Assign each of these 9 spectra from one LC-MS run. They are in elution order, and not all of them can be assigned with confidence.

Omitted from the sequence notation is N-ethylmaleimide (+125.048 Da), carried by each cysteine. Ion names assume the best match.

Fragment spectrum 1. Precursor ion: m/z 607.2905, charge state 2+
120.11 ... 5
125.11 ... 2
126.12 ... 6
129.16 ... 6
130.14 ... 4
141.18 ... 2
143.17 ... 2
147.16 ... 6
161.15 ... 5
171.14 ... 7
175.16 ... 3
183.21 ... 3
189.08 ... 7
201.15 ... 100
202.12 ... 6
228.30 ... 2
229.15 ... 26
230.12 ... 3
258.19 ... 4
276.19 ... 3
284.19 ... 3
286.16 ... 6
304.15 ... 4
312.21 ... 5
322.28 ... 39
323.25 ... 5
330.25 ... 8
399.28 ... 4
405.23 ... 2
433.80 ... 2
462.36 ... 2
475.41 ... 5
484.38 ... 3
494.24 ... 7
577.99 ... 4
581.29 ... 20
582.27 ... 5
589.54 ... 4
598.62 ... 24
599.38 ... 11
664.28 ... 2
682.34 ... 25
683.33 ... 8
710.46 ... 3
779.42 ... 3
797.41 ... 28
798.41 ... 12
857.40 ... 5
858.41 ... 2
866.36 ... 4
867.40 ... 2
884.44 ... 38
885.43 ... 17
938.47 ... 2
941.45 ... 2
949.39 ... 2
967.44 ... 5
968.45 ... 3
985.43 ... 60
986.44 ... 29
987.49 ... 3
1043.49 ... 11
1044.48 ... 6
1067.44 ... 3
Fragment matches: 147.16 = y1, 276.19 = y2, 581.29 = y5, 710.46 = y6, 857.40 = y7, 986.44 = y8, 1043.49 = y9, 171.14 = b1, 228.30 = b2, 938.47 = b8, 1067.44 = b9, 129.16 = y1-18, 258.19 = y2-18, 405.23 = y3-18, 143.17 = a1, 598.62 = p-18(2+), 120.11 = imm. F, 582.27 = y5 isotope, 858.41 = y7 isotope, 987.49 = y8 isotope, 1044.48 = y9 isotope
Shortlist:
1. [Acetyl]-KGEFETGFEK | low
2. K[Acetyl]GEFETGFEK | very low
Precursor neutral mass: 1212.566 Da

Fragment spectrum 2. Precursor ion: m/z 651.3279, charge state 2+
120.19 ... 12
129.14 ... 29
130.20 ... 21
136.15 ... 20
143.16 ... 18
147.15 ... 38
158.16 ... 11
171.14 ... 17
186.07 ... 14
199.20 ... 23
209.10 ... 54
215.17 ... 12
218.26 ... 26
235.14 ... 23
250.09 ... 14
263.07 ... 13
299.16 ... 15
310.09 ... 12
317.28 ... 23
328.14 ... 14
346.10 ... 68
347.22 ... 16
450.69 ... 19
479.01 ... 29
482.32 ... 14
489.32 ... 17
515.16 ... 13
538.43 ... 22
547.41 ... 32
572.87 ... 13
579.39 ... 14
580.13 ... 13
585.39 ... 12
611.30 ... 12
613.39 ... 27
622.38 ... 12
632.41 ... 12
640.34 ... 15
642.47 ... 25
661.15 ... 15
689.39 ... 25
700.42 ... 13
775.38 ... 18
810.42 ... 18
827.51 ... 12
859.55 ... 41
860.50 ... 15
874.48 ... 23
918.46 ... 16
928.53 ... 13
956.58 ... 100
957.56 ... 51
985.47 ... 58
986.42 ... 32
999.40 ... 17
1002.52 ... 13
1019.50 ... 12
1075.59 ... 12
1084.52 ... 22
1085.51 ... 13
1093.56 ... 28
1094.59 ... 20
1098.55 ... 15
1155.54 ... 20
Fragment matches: 147.15 = y1, 218.26 = y2, 317.28 = y3, 489.32 = y5, 689.39 = y7, 859.55 = y9, 956.58 = y10, 479.01 = y10(2+), 1093.56 = y11, 547.41 = y11(2+), 209.10 = b2, 346.10 = b3, 613.39 = b6, 700.42 = b7, 985.47 = b10, 1084.52 = b11, 1155.54 = b12, 129.14 = y1-18, 299.16 = y3-18, 1075.59 = y11-18, 328.14 = b3-18, 642.47 = p-18(2+), 860.50 = y9 isotope, 957.56 = y10 isotope, 986.42 = b10 isotope, 1085.51 = b11 isotope, 1094.59 = y11 isotope
Shortlist:
1. GEHPGLSIGDVAK, carrying a sodium ion in place of a proton (+21.982 Da) at an undetermined site | high
Precursor neutral mass: 1300.641 Da

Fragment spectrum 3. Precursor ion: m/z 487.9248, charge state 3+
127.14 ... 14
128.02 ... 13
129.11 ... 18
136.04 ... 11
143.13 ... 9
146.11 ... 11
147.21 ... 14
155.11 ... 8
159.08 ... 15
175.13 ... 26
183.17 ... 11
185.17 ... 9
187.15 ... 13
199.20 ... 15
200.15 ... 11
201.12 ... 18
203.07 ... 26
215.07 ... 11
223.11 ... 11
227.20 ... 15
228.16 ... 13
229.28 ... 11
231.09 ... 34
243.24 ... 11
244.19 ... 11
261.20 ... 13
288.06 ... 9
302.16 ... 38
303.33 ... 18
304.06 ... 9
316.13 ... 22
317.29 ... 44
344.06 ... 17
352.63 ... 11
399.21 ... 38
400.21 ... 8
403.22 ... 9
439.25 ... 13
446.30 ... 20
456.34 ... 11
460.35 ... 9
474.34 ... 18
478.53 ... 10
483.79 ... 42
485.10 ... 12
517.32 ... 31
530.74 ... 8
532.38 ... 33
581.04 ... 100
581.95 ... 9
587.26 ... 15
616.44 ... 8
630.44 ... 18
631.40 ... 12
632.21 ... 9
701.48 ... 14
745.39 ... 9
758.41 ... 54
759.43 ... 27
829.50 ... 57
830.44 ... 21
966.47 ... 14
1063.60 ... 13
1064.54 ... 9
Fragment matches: 175.13 = y1, 304.06 = y2, 474.34 = y4, 587.26 = y5, 701.48 = y7, 758.41 = y8, 829.50 = y9, 966.47 = y10, 483.79 = y10(2+), 1063.60 = y11, 532.38 = y11(2+), 581.04 = y12(2+), 616.44 = y13(2+), 231.09 = b2, 302.16 = b3, 399.21 = b4, 317.29 = b6(2+), 352.63 = b7(2+), 146.11 = a1, 203.07 = a2, 759.43 = y8 isotope, 830.44 = y9 isotope, 1064.54 = y11 isotope
Shortlist:
1. [Delta:H(2)C(2)]-FGAPPHAGGGIGLER | high
Modifications: an acetaldehyde adduct on the N-terminus | Matched intensity: 56% | Cleavages seen: 11 of 14 | Precursor neutral mass: 1460.753 Da

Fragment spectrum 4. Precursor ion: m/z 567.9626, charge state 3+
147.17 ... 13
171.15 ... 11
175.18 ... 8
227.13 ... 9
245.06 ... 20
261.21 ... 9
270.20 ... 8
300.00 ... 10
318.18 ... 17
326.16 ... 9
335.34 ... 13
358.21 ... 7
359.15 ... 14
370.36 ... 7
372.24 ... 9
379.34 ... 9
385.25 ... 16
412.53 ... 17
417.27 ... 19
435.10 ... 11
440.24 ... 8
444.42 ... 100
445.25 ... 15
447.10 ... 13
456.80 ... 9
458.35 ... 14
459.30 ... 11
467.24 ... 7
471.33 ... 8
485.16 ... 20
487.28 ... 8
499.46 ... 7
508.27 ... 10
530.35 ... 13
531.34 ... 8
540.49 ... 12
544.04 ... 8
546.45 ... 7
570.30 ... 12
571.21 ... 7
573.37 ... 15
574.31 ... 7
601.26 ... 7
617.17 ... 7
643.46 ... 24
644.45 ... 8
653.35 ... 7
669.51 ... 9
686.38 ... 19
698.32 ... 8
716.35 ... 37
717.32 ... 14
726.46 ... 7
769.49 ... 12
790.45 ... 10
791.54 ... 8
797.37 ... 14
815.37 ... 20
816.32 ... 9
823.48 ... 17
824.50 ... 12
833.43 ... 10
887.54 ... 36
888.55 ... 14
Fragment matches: 147.17 = y1, 261.21 = y2, 318.18 = y3, 417.27 = y4, 530.35 = y5, 643.46 = y6, 790.45 = y7, 887.54 = y8, 444.42 = y8(2+), 270.20 = b2, 385.25 = b3, 601.26 = b5, 716.35 = b6, 815.37 = b7, 456.80 = b8(2+), 698.32 = b6-18, 797.37 = b7-18, 769.49 = b14-18(2+), 573.37 = a5, 644.45 = y6 isotope, 717.32 = b6 isotope, 816.32 = b7 isotope, 888.55 = y8 isotope
Shortlist:
1. [Acetyl]-VKDTDDVPM[Oxidation]ILVGNK | high
Modifications: acetylation on the N-terminus and oxidation on M9 | Formula: C73H124N18O26S | Matched intensity: 50% | Cleavages seen: 12 of 14 | Precursor neutral mass: 1700.866 Da

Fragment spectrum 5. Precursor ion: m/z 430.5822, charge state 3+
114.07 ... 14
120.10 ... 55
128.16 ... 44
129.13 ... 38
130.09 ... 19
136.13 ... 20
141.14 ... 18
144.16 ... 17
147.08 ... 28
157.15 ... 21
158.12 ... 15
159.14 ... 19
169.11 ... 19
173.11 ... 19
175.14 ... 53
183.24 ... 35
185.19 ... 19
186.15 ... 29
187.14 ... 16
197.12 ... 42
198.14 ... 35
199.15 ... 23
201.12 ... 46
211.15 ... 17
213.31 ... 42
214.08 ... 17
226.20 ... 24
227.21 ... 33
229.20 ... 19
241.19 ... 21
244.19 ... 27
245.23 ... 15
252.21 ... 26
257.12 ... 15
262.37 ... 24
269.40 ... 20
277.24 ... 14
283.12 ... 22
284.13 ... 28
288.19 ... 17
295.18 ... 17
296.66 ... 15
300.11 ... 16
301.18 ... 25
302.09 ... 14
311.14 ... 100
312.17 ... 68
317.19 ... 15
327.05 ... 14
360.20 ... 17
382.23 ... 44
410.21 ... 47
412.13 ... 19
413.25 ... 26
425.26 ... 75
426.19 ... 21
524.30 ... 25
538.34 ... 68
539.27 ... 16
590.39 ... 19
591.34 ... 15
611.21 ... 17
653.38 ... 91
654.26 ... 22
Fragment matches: 175.14 = y1, 312.17 = y2, 425.26 = y3, 213.31 = y3(2+), 538.34 = y4, 653.38 = y5, 197.12 = b2, 311.14 = b3, 410.21 = b4, 524.30 = b5, 295.18 = y2-17, 169.11 = a2, 426.19 = y3 isotope, 539.27 = y4 isotope, 654.26 = y5 isotope
Shortlist:
1. [Delta:H(2)C(2)]-LGNVNIDIIHR | high
Modifications: an acetaldehyde adduct on the N-terminus | Matched intensity: 38% | Cleavages seen: 9 of 10 | Precursor neutral mass: 1288.725 Da

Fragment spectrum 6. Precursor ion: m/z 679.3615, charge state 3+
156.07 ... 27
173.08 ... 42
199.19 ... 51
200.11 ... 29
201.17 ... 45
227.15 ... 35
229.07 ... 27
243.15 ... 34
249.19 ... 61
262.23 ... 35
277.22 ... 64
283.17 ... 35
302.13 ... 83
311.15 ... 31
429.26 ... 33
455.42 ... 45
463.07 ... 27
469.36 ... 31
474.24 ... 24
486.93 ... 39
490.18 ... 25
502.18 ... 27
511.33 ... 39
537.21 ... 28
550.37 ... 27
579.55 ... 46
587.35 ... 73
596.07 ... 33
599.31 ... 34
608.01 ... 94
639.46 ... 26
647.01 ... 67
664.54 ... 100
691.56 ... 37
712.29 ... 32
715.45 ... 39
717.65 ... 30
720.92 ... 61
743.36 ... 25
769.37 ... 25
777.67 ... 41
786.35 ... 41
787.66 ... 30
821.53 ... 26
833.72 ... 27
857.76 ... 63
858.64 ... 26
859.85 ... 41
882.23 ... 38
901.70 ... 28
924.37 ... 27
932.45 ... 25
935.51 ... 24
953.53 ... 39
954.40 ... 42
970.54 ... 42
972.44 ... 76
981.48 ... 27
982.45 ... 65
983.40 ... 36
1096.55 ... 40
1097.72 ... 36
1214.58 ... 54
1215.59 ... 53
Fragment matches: 262.23 = y2, 490.18 = y4, 587.35 = y5, 715.45 = y6, 786.35 = y7, 972.44 = y9, 486.93 = y9(2+), 579.55 = y11(2+), 1214.58 = y12, 608.01 = y12(2+), 664.54 = y13(2+), 720.92 = y14(2+), 777.67 = y15(2+), 932.45 = y17(2+), 173.08 = b2, 769.37 = y7-17
Shortlist:
1. ATFYLLIGNAN[Deamidated]AAKPDLDK | high
Modifications: deamidation on N11 | Formula: C93H146N22O29 | Matched intensity: 31% | Cleavages seen: 12 of 18 | Protein: Mitochondrial import receptor subunit TOM70 (TOMM70, O94826) | Precursor neutral mass: 2035.063 Da

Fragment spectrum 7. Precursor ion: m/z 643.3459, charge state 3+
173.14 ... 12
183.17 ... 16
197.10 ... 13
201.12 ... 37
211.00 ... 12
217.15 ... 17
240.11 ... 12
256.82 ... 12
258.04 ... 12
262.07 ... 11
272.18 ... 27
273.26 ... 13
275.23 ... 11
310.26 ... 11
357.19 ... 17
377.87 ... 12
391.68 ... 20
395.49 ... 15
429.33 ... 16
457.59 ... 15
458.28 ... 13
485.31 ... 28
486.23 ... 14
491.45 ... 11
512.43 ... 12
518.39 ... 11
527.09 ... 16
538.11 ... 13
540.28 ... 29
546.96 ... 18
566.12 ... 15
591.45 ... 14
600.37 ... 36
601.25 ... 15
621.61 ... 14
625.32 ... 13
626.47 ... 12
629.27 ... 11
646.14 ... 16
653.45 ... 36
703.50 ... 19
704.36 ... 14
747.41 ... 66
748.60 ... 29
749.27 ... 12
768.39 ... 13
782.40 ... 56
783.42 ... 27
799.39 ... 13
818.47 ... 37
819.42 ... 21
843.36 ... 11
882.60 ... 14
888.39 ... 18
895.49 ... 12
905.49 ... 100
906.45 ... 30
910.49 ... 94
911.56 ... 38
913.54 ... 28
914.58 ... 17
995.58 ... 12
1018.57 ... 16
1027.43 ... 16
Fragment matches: 272.18 = y2, 485.31 = y4, 600.37 = y5, 747.41 = y6, 818.47 = y7, 905.49 = y8, 1018.57 = y9, 540.28 = b4, 653.45 = b5, 782.40 = b6, 910.49 = b7, 512.43 = b8(2+), 591.45 = b10(2+), 546.96 = b9-18(2+), 601.25 = y5 isotope, 748.60 = y6 isotope, 783.42 = b6 isotope, 819.42 = y7 isotope, 906.45 = y8 isotope, 911.56 = b7 isotope
Shortlist:
1. [Acetyl]-VRELLEQISAFDNVPR | low
Precursor neutral mass: 1927.016 Da

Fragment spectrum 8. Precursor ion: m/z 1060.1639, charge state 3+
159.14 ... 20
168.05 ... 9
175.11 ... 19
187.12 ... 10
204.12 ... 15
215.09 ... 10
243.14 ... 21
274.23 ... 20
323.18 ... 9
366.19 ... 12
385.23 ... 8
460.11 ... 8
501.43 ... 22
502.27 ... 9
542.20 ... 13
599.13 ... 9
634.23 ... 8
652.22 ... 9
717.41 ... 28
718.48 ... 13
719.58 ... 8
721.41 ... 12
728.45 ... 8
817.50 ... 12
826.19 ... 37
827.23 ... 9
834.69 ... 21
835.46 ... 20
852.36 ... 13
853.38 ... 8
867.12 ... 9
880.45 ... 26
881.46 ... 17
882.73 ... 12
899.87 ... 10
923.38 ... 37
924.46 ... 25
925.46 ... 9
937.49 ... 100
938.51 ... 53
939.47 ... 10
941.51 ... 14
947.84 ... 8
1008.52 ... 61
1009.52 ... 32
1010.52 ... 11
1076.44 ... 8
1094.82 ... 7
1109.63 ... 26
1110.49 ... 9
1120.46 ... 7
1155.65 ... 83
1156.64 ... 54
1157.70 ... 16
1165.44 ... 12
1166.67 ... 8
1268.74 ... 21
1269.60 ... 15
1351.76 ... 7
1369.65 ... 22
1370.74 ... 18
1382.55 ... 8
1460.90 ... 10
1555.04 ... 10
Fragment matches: none made
Shortlist: no peptide assigned
Precursor neutral mass: 3177.470 Da

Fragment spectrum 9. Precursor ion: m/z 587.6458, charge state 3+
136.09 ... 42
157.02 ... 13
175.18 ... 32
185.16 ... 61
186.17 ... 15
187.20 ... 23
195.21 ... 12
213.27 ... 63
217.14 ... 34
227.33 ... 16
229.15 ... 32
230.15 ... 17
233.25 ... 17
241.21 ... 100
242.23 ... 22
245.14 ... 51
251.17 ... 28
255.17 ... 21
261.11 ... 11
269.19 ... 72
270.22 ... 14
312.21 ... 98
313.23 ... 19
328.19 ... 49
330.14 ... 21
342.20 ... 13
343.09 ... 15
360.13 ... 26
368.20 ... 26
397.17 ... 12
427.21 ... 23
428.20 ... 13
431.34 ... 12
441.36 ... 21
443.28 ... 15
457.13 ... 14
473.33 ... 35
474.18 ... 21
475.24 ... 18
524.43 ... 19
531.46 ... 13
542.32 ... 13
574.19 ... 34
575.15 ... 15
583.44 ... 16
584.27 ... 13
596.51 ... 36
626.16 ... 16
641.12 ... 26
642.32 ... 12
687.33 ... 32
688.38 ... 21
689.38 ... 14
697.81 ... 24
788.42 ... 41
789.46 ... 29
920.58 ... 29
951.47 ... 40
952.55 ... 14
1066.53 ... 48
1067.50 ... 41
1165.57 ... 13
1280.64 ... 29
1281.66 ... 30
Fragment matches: 175.18 = y1, 312.21 = y2, 427.21 = y3, 574.19 = y4, 687.33 = y5, 788.42 = y6, 951.47 = y7, 1066.53 = y8, 1165.57 = y9, 583.44 = y9(2+), 1280.64 = y10, 641.12 = y10(2+), 697.81 = y11(2+), 269.19 = b2, 368.20 = b3, 596.51 = b5, 251.17 = b2-18, 241.21 = a2, 136.09 = imm. Y, 575.15 = y4 isotope, 952.55 = y7 isotope
Shortlist:
1. [Acetyl]-LLVLDVDYTLFDHR | moderate
Precursor neutral mass: 1759.916 Da

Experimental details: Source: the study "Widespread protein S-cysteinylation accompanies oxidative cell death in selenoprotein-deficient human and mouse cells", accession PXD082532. Species in the dataset: Homo sapiens and Mus musculus. The study asks whether disrupting selenocysteine metabolism upstream of GPX4 drives oxidative cell death, measuring protein S-cysteinylation. PSTK-knockout human HT-1080 cells and Txnrd1-knockout mouse Pfa1 cells were treated with or without buthionine sulfoximine to deplete glutathione, in the presence of liproxstatin-1, and cysteinylated, NEM-capped and unmodified cysteines were quantified in the same run. The sample: extract: in-gel tryptic digest. The proteins underwent trypsin digestion. Mass spectrometer Orbitrap Fusion Lumos, fragmentation HCD. The fragment scans are low resolution (about ±0.5 m/z).